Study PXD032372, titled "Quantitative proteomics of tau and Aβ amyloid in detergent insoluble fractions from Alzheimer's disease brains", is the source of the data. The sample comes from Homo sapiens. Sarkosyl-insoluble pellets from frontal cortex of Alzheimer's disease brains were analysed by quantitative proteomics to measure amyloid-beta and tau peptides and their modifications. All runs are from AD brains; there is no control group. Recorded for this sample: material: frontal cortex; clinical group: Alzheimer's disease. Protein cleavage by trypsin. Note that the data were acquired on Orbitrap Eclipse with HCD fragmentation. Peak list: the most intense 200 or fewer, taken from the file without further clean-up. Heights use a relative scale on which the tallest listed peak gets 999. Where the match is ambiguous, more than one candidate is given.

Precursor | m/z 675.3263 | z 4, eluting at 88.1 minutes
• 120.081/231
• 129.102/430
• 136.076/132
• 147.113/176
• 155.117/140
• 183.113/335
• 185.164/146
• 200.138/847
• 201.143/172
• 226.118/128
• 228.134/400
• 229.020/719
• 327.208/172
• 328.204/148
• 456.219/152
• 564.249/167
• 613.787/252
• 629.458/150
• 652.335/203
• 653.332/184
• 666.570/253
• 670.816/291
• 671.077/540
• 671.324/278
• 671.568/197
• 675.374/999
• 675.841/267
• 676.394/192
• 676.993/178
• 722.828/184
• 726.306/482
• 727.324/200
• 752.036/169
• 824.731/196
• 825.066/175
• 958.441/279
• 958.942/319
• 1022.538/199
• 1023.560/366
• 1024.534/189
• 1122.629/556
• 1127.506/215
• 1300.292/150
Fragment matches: 726.306 y6, 456.219 y8 2+, 1127.506 y10, 564.249 y10 2+, 613.787 y11 2+, 722.828 y13 2+, 958.441 y17 2+, 676.993 y18 3+, 228.134 b2, 652.335 b6-H2O, 1122.629 b10-NH3, 200.138 a2, 670.816 precursor-H2O 4+, 671.077 precursor-NH3 4+, 136.076 Imm-Y, 201.143 a2 isotope, 671.324 precursor-NH3 4+ isotope, 958.942 y17 2+ isotope
Peptide: QVEAELIDKLDSMVSEGKGDESYR
How sure: fairly high, 90%
Other possibilities: -
Modified residues: none | Error: -1.6 ppm | Matched intensity: 46% | Bond coverage: 8 of 23 | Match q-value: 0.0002 | From protein: Dedicator of cytokinesis protein 3 (DOCK3, Q8IZD9) | Organism: Homo sapiens | Observed mass: 2697.276 Da